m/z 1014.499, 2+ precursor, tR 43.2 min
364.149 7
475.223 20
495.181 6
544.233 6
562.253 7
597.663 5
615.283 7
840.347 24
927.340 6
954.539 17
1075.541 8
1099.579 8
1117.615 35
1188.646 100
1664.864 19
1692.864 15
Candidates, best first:
- KLIDQLGWYAPTFESME (90%)
PTMs: none | Calculated monoisotopic mass: 2026.9710 Da | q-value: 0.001 | Precursor neutral mass: 2026.983 Da
Fragment annotation: {"1188.646": "b10", "1117.615": "b9", "840.347": "y7", "475.223": "internal PTFE", "954.539": "b8", "1099.579": "b9-H2O", "562.253": "internal PTFES", "364.149": "internal FES", "495.181": "y4"}

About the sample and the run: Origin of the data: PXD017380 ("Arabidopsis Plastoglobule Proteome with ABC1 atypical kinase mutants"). Origin (species): Arabidopsis thaliana. Sample details: strain: Col-0; time: 2.5 weeks growth; medium: soil, 16 hour photoperiod. Protein digestion was performed with trypsin. Instrument | Q Exactive.